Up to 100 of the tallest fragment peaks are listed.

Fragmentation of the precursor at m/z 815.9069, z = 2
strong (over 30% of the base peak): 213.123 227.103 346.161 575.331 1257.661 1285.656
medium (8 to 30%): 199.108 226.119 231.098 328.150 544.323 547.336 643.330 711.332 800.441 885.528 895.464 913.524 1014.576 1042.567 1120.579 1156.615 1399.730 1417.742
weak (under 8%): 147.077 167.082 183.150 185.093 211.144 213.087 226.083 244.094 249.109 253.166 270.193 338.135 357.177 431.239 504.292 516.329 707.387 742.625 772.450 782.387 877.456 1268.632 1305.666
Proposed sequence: LRFSAPQIENEPET, probability 99%
Mods: none | Error: -0.4 ppm | Bond coverage: 9 of 13 | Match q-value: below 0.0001 | Precursor neutral mass: 1629.799 Da | Residues whose order the peaks leave open: L1-R2, F3-S4, P6-Q7, E13-T14
What each peak is: int EP-CO at 199.11 | int EN-H2O at 226.08 | int PQ at 226.12 | int EP at 227.10 | y2-H2O at 231.10 | int EN at 244.09 | y2 at 249.11 | b2-NH3 at 253.17 | b2 at 270.19 | y3-H2O at 328.15 | y3 at 346.16 | int IEN at 357.18 | b4 at 504.29 | a5 at 547.34 | b5 at 575.33 | b11++ at 643.33 | int PQIENE at 711.33 | a7 at 772.45 | b7 at 800.44 | a8 at 885.53 | b8 at 913.52 | a9 at 1014.58 | b9 at 1042.57 | b10 at 1156.62 | a11 at 1257.66 | b11-NH3 at 1268.63 | b11 at 1285.66

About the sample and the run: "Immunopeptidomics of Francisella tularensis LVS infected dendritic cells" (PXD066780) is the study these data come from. There was no protease digestion in this experiment. Instrument for these spectra: Q Exactive.